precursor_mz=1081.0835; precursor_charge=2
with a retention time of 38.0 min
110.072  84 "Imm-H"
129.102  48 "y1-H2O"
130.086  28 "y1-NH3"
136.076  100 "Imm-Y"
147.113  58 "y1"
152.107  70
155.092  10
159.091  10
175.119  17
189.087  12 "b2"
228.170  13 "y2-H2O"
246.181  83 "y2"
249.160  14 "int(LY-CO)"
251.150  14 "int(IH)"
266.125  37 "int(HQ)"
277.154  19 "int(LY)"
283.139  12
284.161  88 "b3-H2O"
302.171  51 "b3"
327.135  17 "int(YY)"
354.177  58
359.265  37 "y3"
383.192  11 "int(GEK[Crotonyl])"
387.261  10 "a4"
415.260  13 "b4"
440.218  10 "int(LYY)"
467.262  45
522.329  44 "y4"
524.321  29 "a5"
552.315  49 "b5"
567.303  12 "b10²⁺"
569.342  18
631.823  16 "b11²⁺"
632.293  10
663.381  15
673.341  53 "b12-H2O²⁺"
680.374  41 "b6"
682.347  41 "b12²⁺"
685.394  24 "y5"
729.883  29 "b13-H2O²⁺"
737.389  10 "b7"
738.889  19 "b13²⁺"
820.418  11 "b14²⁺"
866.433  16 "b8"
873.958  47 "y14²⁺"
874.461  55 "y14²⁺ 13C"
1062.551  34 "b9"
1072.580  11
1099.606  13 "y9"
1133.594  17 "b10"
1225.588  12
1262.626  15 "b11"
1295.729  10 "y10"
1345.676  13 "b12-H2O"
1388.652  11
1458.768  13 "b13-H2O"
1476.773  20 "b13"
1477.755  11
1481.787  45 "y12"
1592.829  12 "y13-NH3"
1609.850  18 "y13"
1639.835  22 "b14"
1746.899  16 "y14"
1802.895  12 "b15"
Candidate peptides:
1) STLIHQGEK[Crotonyl]AETLYYIVK: confident
Elemental formula: C100H157N23O30
Calculated mass: 2160.1467 Da
Error: +2.7 ppm
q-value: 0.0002
Protein's organism: Escherichia coli

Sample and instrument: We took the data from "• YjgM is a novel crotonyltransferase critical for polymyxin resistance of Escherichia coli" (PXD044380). This one is from Escherichia coli. Conditions of this sample: material: whole-cell protein; genotype: wild type; extract: crotonyl-lysine peptide enrichment. Enzyme: trypsin. Peptides were fragmented with HCD and the spectra were recorded on Q Exactive.